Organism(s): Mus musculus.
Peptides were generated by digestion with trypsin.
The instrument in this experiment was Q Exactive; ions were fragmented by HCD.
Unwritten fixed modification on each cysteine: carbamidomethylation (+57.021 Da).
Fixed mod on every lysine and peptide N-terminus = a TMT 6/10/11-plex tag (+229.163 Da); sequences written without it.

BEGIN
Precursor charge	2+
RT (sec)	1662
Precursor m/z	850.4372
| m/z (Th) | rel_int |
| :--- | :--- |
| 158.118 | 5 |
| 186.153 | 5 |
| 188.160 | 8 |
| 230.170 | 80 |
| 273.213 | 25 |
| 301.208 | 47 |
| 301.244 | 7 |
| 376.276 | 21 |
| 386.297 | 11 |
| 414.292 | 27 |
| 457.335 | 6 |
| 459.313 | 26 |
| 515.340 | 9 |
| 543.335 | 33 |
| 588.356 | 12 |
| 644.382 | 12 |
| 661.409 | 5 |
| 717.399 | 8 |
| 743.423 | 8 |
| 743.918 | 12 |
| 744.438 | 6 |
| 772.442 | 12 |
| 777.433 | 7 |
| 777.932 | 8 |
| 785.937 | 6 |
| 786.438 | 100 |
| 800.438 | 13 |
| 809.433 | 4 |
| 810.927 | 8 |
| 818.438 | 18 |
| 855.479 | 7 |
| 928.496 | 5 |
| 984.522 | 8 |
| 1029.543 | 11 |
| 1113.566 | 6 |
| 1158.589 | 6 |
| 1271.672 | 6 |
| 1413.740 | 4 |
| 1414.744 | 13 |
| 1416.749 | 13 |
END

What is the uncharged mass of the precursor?
Evaluating 2 × (m/z − 1.00728) gives 1698.860 Da.

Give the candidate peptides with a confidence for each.
ALETQM(+15.99)EEM(+15.99)K (very strong)

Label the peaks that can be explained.
230.170: tag ion, 273.213: a1, 301.208: b1, 376.276: y1, 386.297: a2, 414.292: b2, 459.313: y2-CH4SO, 515.340: a3, 543.335: b3, 588.356: y3-CH4SO, 644.382: b4, 717.399: y4-CH4SO, 772.442: b5, 818.438: p-CH4SO 2+, 855.479: b6-CH4SO, 984.522: b7-CH4SO, 1113.566: b8-CH4SO

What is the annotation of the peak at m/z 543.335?
m/z 543.335: b3, the first 3 residues (ALE), charge 1+.